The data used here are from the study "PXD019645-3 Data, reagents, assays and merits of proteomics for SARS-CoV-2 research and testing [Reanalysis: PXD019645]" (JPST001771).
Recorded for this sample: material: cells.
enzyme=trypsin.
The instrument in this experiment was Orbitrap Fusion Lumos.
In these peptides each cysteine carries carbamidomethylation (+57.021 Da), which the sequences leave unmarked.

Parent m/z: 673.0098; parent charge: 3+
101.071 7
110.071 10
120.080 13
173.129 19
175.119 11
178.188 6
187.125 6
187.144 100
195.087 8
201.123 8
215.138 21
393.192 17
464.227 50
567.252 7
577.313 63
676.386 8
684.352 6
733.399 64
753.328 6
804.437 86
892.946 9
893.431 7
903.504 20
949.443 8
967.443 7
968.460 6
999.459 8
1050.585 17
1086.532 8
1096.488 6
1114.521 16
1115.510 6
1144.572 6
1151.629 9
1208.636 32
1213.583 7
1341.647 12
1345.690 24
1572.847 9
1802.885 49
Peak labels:
m/z 187.144: a2
m/z 804.437: y8
m/z 733.399: y7
m/z 577.313: y5
m/z 464.227: y4
m/z 1802.885: y18
m/z 1208.636: y12
m/z 1345.690: y13
m/z 215.138: b2
m/z 903.504: y9
m/z 1050.585: y10
m/z 393.192: y3
m/z 1114.521: b11
m/z 120.080: imm F
m/z 1341.647: b14
m/z 175.119: y1
m/z 110.071: imm H
m/z 1151.629: y11
m/z 892.946: y18-18^2
m/z 1572.847: y16
m/z 676.386: y6
m/z 949.443: b10-18
m/z 195.087: internal GH
m/z 893.431: y18-17^2
m/z 967.443: b10
m/z 1213.583: b12
m/z 1096.488: b11-18
Likeliest peptide: TLDDGLGHGTFVAGVIASMR (secure)
PTMs: none | Chemical formula: C87H141N25O28S | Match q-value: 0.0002